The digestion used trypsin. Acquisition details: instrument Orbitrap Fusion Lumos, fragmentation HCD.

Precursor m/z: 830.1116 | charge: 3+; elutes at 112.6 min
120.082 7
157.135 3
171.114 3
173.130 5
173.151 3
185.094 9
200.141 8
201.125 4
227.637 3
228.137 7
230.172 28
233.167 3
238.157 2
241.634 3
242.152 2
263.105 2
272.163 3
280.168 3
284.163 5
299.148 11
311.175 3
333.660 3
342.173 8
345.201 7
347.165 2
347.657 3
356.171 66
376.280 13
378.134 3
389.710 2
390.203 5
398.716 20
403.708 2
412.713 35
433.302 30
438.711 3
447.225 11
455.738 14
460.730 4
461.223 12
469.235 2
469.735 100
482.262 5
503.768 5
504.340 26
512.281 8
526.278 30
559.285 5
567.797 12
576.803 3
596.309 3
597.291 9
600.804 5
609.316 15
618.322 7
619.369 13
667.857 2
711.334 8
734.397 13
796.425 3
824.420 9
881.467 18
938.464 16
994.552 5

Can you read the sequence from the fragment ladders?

Neutral mass 2487.313 Da (precursor m/z 830.1116, 3+).

From the C-terminus, the y series, with water plus one proton (19.018) as its origin:
y1 376.280: +357.262 = K(+229.16)
y2 433.302: +57.022 = G
y3 504.340: +71.038 = A
y4 619.369: +115.029 = D
y5 734.397: +115.028 = D
y6 881.467: +147.070 = F
y7 994.552: +113.085 = L/I
From: last y ion; to: whole peptide (MH+); difference: 1493.77 = a gap (residues unknown)

Starting from a proton (1.007), the b series reads from the N-terminus:
b1 345.201: +344.194 = D with the terminal +229.16
b2 482.262: +137.061 = H
b3 597.291: +115.029 = D
b4 711.334: +114.043 = N
b5 824.420: +113.086 = L/I
b6 938.464: +114.044 = N

Across the two ladders, b 938.464 to the complement of y 994.552: 556.31 = a gap (residues unknown)

Sequence with mass gaps: [TMT6plex]-DHDNLN(556.31 Da)LFDDAGK[TMT6plex]. Mass does not tell L from I, so L stands for either.

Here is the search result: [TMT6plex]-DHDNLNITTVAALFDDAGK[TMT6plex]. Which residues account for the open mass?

ITTVAA accounts for the 556.31 gap (calc. 556.322).
Whole peptide: calculated 2487.301 Da, measured 2487.313.

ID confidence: 0.99
Interpreted peaks:
Imm-F 120.082
int VA 171.114
int TV-CO 173.130
int NL-CO 200.141
int TV 201.125
int NL 228.137
cleaved tag 230.172
b2++ 241.634
int VAA 242.152
int FD 263.105
int TVA 272.163
b3++ 299.148
b1 345.201
b4-H2O++ 347.165
b4-NH3++ 347.657
b4++ 356.171
y1 376.280
int FDD 378.134
b5-H2O++ 403.708
b5++ 412.713
y2 433.302
b6-H2O++ 460.730
b6-NH3++ 461.223
b6++ 469.735
b2 482.262
y3 504.340
b7++ 526.278
b8-H2O++ 567.797
b8++ 576.803
b3 597.291
b9-H2O++ 618.322
y4 619.369
b10-H2O++ 667.857
b4 711.334
y5 734.397
a5 796.425
b5 824.420
y6 881.467
b6 938.464
y7 994.552